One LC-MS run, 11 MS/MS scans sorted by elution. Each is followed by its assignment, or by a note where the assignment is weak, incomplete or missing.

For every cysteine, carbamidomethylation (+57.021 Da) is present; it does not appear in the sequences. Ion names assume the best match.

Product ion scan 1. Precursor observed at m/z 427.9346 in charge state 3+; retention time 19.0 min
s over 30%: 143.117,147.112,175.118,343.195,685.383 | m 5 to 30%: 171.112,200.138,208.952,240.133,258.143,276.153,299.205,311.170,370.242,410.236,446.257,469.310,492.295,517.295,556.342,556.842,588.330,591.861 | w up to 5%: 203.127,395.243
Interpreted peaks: 147.112 [y1 +K], 492.295 [y8^2], 556.342 [y9^2 +K], 591.861 [y10^2 +A], 171.112 [b2 +VA], 299.205 [b3 +K], 143.117 [a2], 556.842 [y9^2 isotope]
Possible sequences:
1. VAKIQ(+0.98)VVWPIK [0.85]
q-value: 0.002
Measured neutral mass: 1280.782 Da
Order not fixed by the main ion series: I4-I10

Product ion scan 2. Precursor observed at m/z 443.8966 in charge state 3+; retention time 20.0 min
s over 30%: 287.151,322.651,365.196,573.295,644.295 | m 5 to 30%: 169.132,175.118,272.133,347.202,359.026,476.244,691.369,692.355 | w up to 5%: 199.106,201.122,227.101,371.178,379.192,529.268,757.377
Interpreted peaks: -
Possible sequences: no confident match
Measured neutral mass: 1328.668 Da

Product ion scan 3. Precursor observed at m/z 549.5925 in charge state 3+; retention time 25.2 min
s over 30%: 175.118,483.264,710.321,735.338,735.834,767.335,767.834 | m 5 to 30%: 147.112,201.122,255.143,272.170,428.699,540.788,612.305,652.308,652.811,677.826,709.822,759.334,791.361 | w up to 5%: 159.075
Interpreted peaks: 175.118 [y1 +R], 272.170 [y2 +P], 483.264 [y4 +PN], 612.305 [y5 +E], 759.334 [y6 +M(+15.99)], 428.699 [y7^2 +P], 652.308 [y10^2 +RYQ], 709.822 [y11^2 +N(+0.98)], 767.335 [y12^2 +D], 791.361 [b6], 255.143 [y2-NH3], 677.826 [y11-CH4SO^2], 735.338 [y12-CH4SO^2], 201.122 [a2], 652.811 [y10^2 isotope], 710.321 [y11^2 isotope], 735.834 [y12-CH4SO^2 isotope], 767.834 [y12^2 isotope]
Possible sequences:
1. LDN(+0.98)RYQPM(+15.99)EPNPR [0.75]
2. LDNRYQ(+0.98)PM(+15.99)EPNPR [0.20]
The site of the modification is ambiguous.
Measured neutral mass: 1645.756 Da

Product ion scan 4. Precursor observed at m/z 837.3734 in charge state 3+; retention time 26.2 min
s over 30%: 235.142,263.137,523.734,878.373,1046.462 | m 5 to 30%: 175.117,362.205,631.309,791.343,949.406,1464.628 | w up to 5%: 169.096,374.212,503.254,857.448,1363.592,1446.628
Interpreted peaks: 175.117 [y1 +R], 374.212 [y3 +QA], 503.254 [y4 +Q(+0.98)], 631.309 [y5 +Q], 791.343 [y6 +C], 878.373 [y7 +S], 949.406 [y8 +A], 1046.462 [y9 +P], 523.734 [y9^2], 263.137 [b2 +YV], 362.205 [b3 +V], 857.448 [b8], 1363.592 [b13], 1464.628 [b14 +T], 1446.628 [b14-H2O], 235.142 [a2], 169.096 [int PA]
Possible sequences:
1. YVVVSHTAGSSCN(+0.98)TPASCQQ(+0.98)QAR [0.85]
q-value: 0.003
Measured neutral mass: 2509.098 Da
Order not fixed by the main ion series: Y1-V2, V4-A8, G9-N13, Q21-A22

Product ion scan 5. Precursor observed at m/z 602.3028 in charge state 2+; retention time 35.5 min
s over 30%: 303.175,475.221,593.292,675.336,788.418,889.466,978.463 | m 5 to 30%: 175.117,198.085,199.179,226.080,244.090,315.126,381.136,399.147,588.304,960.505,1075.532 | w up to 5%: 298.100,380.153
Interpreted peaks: 175.117 [y1 +R], 675.336 [y5], 788.418 [y6 +L], 889.466 [y7 +T], 960.505 [y8 +A], 244.090 [b2 +NQ(+0.98)], 315.126 [b3 +A], 226.080 [b2-H2O], 298.100 [b3-NH3], 399.147 [b4-NH3], 593.292 [parent-H2O^2]
Possible sequences:
1. NQ(+0.98)ATLNEKQ(+0.98)R [0.30]
2. NQ(+0.98)ATLN(+0.98)EKQR [0.30]
3. N(+0.98)QATLN(+0.98)EKQR [0.20]
4. N(+0.98)QATLNEKQ(+0.98)R [0.15]
The site of the modification is ambiguous.
Measured neutral mass: 1202.591 Da

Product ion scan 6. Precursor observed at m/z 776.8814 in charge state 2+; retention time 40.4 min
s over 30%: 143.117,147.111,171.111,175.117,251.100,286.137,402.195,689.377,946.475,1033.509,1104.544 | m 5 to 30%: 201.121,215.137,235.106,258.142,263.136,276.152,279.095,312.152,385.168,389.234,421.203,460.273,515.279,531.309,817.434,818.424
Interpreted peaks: 147.111 [y1 +K], 276.152 [y2 +Q(+0.98)], 389.234 [y3 +L], 460.273 [y4 +A], 531.309 [y5 +A], 689.377 [y7 +GT], 817.434 [y8 +Q], 946.475 [y9 +Q(+0.98)], 1033.509 [y10 +S], 1104.544 [y11 +A], 171.111 [b2 +GL], 286.137 [b3 +D], 143.117 [a2], 258.142 [a3], 235.106 [int YA], 251.100 [int DY-CO], 279.095 [int DY]
Possible sequences:
1. GLDYASQ(+0.98)QGTAALQ(+0.98)K [0.95]
2. GLDYASQQ(+0.98)GTAALQ(+0.98)K [0.05]
The site of the modification is ambiguous.
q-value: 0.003
Measured neutral mass: 1551.748 Da
Order not fixed by the main ion series: G1-L2, G9-T10

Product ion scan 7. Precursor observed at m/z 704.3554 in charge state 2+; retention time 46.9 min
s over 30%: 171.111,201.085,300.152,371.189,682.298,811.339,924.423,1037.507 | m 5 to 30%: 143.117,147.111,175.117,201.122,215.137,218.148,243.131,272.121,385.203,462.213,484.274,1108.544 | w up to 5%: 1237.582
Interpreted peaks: 175.117 [y1 +R], 1037.507 [y9], 1108.544 [y10 +A], 201.085 [b2 +Q(+0.98)A], 300.152 [b3 +V], 371.189 [b4 +A], 484.274 [b5 +I]
Possible sequences:
1. Q(+0.98)AVAIIFTDDSAR [0.80]
Measured neutral mass: 1406.696 Da

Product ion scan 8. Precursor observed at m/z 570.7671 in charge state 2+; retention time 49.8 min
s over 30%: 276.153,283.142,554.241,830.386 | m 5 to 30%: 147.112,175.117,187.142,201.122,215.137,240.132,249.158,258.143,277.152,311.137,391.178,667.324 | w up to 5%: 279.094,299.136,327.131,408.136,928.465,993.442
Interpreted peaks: 147.112 [y1 +K], 276.153 [y2 +E], 391.178 [y3 +N(+0.98)], 554.241 [y4 +Y], 667.324 [y5 +I], 830.386 [y6 +Y], 993.442 [y7 +Y], 311.137 [b2 +FY], 258.143 [y2-H2O], 283.142 [a2], 249.158 [int YI-CO], 277.152 [int YI], 279.094 [int YN(+0.98)], 299.136 [int YY-CO], 327.131 [int YY], 408.136 [int YN(+0.98)E]
Possible sequences:
1. FYYIYN(+0.98)EK [0.99]
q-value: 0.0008
Measured neutral mass: 1139.520 Da
Order not fixed by the main ion series: none

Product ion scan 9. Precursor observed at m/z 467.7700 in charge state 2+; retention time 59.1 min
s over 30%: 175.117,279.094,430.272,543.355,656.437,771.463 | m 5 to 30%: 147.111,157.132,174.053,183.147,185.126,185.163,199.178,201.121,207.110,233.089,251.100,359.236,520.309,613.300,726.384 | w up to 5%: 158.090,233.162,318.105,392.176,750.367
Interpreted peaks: 175.117 [y1 +R], 430.272 [y4 +VVG], 543.355 [y5 +I], 656.437 [y6 +L], 771.463 [y7 +N(+0.98)], 279.094 [b2 +YN(+0.98)], 392.176 [b3 +L], 158.090 [y1-NH3], 251.100 [a2]
Possible sequences:
1. YN(+0.98)LIVVGR [0.99]
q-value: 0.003
Measured neutral mass: 933.525 Da
Order not fixed by the main ion series: V5-G7

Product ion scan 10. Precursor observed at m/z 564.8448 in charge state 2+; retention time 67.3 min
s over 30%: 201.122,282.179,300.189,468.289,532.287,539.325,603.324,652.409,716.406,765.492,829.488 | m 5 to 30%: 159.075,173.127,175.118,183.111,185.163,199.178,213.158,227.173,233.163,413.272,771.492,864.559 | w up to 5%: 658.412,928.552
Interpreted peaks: 175.118 [y1 +R], 716.406 [y6], 829.488 [y7 +L], 928.552 [y8 +V], 201.122 [b2 +SL], 300.189 [b3 +V], 413.272 [b4 +L], 183.111 [b2-H2O], 282.179 [b3-H2O], 173.127 [a2], 185.163 [int LV-CO], 213.158 [int LV]
Possible sequences:
1. SLVLAN(+0.98)KRAR [0.40]
2. SLVLANKR(+0.98)AR [0.05]
The site of the modification is ambiguous.
Measured neutral mass: 1127.675 Da

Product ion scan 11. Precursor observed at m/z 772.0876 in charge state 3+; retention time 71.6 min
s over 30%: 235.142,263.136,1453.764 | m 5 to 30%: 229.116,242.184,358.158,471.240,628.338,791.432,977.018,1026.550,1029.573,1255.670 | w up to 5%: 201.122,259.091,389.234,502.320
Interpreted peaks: 389.234 [y3 +LQ(+0.98)K], 502.320 [y4 +L], 1029.573 [y9], 1255.670 [y11 +PE], 628.338 [y11^2], 1453.764 [y13 +PT], 791.432 [y14^2 +K], 977.018 [y17^2 +EEL], 1026.550 [y18^2 +V], 263.136 [b2 +VY], 235.142 [a2], 201.122 [int VE-CO], 229.116 [int VE], 242.184 [int LK], 259.091 [int EE], 358.158 [int VEE], 471.240 [int VEEL]
Possible sequences:
1. VYVEELKPTPEGDLEILLQ(+0.98)K [0.85]
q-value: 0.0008
Measured neutral mass: 2313.241 Da
Order not fixed by the main ion series: V1-Y2, E4-L6, P8-T9, P10-E11, G12-I16, L18-K20

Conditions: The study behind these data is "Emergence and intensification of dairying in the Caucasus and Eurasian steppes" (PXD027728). Organism: Homo sapiens. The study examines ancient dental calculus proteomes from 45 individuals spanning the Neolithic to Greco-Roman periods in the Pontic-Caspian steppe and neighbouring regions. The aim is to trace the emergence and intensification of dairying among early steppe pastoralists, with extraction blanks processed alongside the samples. Sample details: material: dental calculus. Proteolytic enzyme: trypsin. MS/MS acquired on Q Exactive.